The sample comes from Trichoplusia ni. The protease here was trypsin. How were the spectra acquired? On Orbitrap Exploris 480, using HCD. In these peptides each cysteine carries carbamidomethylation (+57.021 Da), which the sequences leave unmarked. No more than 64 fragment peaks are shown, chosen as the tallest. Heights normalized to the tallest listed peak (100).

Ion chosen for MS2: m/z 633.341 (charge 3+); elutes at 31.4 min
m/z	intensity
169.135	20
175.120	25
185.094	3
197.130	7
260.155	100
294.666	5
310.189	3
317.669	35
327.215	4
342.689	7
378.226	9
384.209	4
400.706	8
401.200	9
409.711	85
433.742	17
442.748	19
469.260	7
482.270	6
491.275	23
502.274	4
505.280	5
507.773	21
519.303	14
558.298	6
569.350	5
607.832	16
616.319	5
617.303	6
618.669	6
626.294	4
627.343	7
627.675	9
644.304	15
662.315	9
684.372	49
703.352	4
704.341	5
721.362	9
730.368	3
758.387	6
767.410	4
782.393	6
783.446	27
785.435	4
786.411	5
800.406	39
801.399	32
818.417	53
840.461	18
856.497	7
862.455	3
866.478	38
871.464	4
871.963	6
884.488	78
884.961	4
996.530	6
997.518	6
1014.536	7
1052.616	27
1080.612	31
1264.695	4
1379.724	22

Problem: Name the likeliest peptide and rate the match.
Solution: IGRIEDVTPVPSDSTRR
How sure: very strong

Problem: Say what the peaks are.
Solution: 260.16 (y4++); 409.71 (y7++); 884.49 (b8); 818.42 (y7); 684.37 (b6); 800.41 (y7-H2O); 866.48 (b8-H2O); 317.67 (y5++); 1080.61 (b10); 1052.62 (a10); 783.45 (b7); 175.12 (y1); 491.28 (b9++); 1379.72 (b13); 507.77 (y9++); 169.14 (internal PV-CO); 442.75 (b8++); 433.74 (b8-H2O++); 607.83 (y11++); 644.30 (internal PSDSTR); 519.30 (y4); 721.36 (y6); 627.68 (parent-NH3+++); 401.20 (y7-NH3++); 400.71 (y7-H2O++); 197.13 (internal PV); 1014.54 (y9); 856.50 (a8); 342.69 (b6++); 627.34 (parent-H2O+++); 482.27 (b9-H2O++); 558.30 (y10++); 997.52 (y9-NH3); 617.30 (y5-NH3); 996.53 (y9-H2O); 786.41 (y14++); 704.34 (y6-NH3); 616.32 (y5-H2O); 569.35 (b5); 327.22 (b3); 502.27 (y4-NH3); 703.35 (y6-H2O); 1264.70 (b12); 862.46 (b16++); 185.09 (internal PS); 310.19 (b3-NH3)

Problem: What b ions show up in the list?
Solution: b3, b5, b6, b7, b8, b9, b10, b12, b13 and b16.

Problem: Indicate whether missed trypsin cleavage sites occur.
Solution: Yes: after R3 and R16 (2 in all).